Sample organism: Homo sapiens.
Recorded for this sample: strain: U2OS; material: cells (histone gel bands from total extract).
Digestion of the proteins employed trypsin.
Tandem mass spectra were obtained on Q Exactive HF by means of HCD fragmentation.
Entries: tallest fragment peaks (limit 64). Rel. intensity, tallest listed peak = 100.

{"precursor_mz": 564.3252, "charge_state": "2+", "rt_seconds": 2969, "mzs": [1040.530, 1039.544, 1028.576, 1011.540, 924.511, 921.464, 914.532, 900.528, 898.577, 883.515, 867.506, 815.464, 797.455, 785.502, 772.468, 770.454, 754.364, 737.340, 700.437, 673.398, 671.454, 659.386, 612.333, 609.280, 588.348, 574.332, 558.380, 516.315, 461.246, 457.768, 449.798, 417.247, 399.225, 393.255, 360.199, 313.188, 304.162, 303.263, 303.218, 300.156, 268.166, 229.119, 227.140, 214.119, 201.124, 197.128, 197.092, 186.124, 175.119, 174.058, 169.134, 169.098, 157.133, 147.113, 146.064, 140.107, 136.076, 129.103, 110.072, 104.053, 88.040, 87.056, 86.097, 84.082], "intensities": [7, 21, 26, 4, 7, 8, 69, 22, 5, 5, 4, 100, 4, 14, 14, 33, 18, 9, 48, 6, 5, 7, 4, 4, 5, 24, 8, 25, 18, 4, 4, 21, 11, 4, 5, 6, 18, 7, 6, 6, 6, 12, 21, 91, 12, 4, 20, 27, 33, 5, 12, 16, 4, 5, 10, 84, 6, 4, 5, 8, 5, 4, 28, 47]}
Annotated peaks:
y1	175.119
y2	304.162
y3	417.247
y4	516.315
y5	700.437
y6	815.464
y7	914.532
y7^2+	457.768
y8	1028.576
b2	214.119
b3	313.188
b5	612.333
y6-H2O	797.455
y8-NH3	1011.540
b2-NH3	197.092
a2	186.124
internal DK[Propionyl]	300.156
internal VDK[Propionyl]	399.225
immonium L/I	86.097
immonium N	87.056
immonium D	88.040
Possible peptides:
#1 VNVDK[Propionyl]VLER, 0.90
Mods: propionylation on K5 | Elemental formula: C49H86N14O16 | Mass error: +1.1 ppm | Intensity explained: 51% | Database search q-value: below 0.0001 | Neutral mass: 1126.636 Da | Residues the ladder does not order: none